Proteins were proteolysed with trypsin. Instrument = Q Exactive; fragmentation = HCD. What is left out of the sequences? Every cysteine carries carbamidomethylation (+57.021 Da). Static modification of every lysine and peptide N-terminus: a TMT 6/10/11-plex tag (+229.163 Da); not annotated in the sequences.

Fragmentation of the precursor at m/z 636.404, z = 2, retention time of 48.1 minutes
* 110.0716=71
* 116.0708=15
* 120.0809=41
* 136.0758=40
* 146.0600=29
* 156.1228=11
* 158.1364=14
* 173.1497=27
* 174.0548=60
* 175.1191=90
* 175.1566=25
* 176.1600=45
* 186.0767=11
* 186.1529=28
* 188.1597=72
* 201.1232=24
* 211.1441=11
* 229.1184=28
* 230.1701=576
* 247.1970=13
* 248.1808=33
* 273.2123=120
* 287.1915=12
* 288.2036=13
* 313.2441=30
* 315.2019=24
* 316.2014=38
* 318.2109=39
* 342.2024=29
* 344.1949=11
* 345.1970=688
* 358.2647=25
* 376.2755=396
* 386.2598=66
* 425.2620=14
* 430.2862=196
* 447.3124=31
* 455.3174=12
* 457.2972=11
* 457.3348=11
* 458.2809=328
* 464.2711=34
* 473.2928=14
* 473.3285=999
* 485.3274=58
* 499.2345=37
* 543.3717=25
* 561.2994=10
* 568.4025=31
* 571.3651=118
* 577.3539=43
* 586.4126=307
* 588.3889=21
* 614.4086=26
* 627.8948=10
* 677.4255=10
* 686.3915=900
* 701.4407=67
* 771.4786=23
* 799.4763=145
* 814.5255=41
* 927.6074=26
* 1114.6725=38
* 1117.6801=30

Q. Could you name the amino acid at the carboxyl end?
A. K, that is, lysine.

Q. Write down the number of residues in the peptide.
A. Length: 7 residues.

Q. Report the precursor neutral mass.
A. Applying (m/z − 1.00728) × 2 yields 1270.793 Da.

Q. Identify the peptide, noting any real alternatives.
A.
1. DIIDIPK - confident

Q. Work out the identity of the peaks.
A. 201.1232 = int(ID-CO), 211.1441 = int(IP), 229.1184 = int(ID), 230.1701 = whole tag, 342.2024 = int(IID), 345.1970 = b1, 358.2647 = y1-H2O, 376.2755 = y1, 430.2862 = a2, 455.3174 = y2-H2O, 458.2809 = b2, 473.3285 = y2, 543.3717 = a3, 568.4025 = y3-H2O, 571.3651 = b3, 586.4126 = y3, 627.8948 = precursor-NH3++, 686.3915 = b4, 701.4407 = y4, 771.4786 = a5, 799.4763 = b5, 814.5255 = y5, 927.6074 = y6

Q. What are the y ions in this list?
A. y1, y2, y3, y4, y5 and y6.

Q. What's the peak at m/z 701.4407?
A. m/z 701.4407 is identified as y4, representing the last 4 residues (DIPK), charge 1+.

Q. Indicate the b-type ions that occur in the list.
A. b1, b2, b3, b4 and b5.